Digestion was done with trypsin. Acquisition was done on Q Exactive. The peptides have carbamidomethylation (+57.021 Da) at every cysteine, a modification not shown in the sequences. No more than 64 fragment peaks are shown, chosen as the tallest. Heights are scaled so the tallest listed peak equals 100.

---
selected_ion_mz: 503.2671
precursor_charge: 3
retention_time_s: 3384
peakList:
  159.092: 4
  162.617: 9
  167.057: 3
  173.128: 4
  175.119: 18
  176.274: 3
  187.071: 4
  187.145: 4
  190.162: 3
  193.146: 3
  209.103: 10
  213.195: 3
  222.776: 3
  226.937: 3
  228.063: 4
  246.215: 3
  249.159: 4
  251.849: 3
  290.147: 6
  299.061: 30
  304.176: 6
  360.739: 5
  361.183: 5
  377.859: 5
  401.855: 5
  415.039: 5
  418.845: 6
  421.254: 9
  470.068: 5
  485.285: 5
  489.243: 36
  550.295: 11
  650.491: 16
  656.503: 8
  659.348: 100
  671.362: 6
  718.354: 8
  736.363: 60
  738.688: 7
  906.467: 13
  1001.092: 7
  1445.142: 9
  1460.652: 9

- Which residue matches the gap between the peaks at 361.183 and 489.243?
  Gap of 128.060 observed, consistent with residue mass 128.059 for glutamine (Q).

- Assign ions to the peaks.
  175.119 -> y1+, 290.147 -> y2+, 361.183 -> y3+, 489.243 -> y4+, 659.348 -> y6+, 209.103 -> b2+, 421.254 -> b4+, 550.295 -> b5+, 736.363 -> b7+, 906.467 -> b9+, 304.176 -> b3-H2O+, 718.354 -> b7-H2O+, 187.071 -> AD internal

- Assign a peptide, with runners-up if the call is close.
  1) HALVEADIGIQADR (confidence 0.99)

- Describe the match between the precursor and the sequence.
  Compared with the calculated m/z (503.2670), the error amounts to +0.3 ppm.

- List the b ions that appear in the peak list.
  b2, b4, b5, b7 and b9.

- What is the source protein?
  Spectrin beta chain (LOC113110710, A0A6P6QAS1, Carassius auratus), residues 569 to 582; number of other genes with the same peptide: 1.

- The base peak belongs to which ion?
  The m/z 659.348 peak is y6+, meaning the last 6 residues (GIQADR), charge 1+.